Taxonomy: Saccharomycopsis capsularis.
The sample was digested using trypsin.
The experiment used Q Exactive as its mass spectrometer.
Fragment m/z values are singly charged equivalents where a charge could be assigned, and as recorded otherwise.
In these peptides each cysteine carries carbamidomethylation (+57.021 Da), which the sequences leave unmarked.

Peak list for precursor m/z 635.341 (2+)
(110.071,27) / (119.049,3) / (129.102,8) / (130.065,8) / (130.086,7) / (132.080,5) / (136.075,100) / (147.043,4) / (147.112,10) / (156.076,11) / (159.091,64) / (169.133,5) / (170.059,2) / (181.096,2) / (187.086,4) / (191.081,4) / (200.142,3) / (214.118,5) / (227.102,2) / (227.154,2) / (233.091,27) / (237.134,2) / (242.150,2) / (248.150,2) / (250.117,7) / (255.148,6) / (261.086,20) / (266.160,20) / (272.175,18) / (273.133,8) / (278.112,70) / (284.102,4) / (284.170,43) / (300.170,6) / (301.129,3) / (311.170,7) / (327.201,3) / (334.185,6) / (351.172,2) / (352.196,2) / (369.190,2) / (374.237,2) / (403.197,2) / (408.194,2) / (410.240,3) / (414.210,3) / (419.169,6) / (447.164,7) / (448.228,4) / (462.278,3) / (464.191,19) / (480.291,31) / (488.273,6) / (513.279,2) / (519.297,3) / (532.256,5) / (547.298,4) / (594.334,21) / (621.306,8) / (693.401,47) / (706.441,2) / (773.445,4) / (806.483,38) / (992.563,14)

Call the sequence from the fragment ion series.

The precursor is at m/z 635.341, its charge is 2+, and its neutral mass is 1268.667 Da.

Stepping through the y ions from the C-terminus, beginning from water plus a proton (19.018):
y1 147.112: +128.094 = K
y2 284.170: +137.058 = H
y4 480.291: +196.121 = a gap consistent with P + V
y5 594.334: +114.043 = N
y6 693.401: +99.067 = V
y7 806.483: +113.082 = L/I
y8 992.563: +186.080 = W
Last y ion to whole peptide (MH+): 277.11 = a gap consistent with N + Y

Take a proton (1.007) as the start and read the b series from the N-terminus:
b2 278.112: +277.105 = a gap consistent with N + Y
b3 464.191: +186.079 = W

Together the steps give <277.105>WLVN<196.121>HK, with each open stretch written as its mass. I and L are not distinguished.

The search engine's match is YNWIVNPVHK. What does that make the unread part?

277.105 = YN (calculated 277.106)
196.121 = PV (calculated 196.121)
Peptide mass: 1268.667 Da (calculated).

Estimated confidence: 99%
Marked peaks:
136.075: imm Y
278.112: b2
159.091: imm W
693.401: y6
284.170: y2
806.483: y7
480.291: y4
110.071: imm H
594.334: y5
261.086: b2-NH3
266.160: y2-H2O
464.191: b3
272.175: internal WI-CO
992.563: y8
147.112: y1
273.133: internal NW-CO
129.102: y1-H2O
250.117: a2
447.164: b3-NH3
311.170: internal VNP
130.086: y1-NH3
300.170: internal WI
488.273: y8-NH3^2
334.185: internal PVH
214.118: internal VN
448.228: internal NPVH
301.129: internal NW
462.278: y4-H2O
414.210: internal NWI
327.201: internal IVN
410.240: internal VNPV
237.134: internal VH
513.279: internal NWIV